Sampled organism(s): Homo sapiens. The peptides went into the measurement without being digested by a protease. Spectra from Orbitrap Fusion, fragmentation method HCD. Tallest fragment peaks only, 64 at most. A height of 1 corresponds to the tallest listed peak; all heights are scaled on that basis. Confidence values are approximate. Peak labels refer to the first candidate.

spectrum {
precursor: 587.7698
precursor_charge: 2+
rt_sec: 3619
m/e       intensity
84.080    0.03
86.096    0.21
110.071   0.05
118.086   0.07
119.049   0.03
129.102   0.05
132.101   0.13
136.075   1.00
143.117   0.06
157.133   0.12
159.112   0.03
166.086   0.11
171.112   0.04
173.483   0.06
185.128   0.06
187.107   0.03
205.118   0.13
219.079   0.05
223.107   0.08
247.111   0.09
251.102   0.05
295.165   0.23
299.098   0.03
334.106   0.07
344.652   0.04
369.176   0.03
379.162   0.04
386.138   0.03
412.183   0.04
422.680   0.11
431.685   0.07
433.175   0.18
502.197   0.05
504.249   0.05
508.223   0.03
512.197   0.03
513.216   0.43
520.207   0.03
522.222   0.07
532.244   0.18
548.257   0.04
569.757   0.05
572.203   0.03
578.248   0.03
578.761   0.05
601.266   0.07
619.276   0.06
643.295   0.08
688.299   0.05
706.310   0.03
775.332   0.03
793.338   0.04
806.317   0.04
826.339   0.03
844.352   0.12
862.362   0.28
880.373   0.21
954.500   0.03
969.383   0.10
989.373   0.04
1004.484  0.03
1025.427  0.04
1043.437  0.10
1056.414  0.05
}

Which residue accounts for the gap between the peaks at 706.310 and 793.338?
Subtraction gives 87.028, which matches the residue mass of serine (S) (87.032).

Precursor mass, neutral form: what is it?
1173.525 Da, i.e. (m/z − 1.00728) × 2.

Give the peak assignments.
132.101 = y1 | 295.165 = y2 | 643.295 = y6 | 247.111 = b2 | 433.175 = b4 | 532.244 = b5 | 619.276 = b6 | 706.310 = b7 | 793.338 = b8 | 880.373 = b9 | 1043.437 = b10 | 369.176 = b4-CH4SO | 601.266 = b6-H2O | 688.299 = b7-H2O | 775.332 = b8-H2O | 862.362 = b9-H2O | 1025.427 = b10-H2O | 504.249 = a5 | 578.761 = precursor-H2O^2+ | 159.112 = int. VS-CO | 187.107 = int. VS | 219.079 = int. M[Oxidation]A | 223.107 = int. SY-CO | 251.102 = int. SY | 334.106 = int. M[Oxidation]AD | 86.096 = Imm-L/I | 136.075 = Imm-Y

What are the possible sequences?
VM[Oxidation]ADVSSSSYL 0.99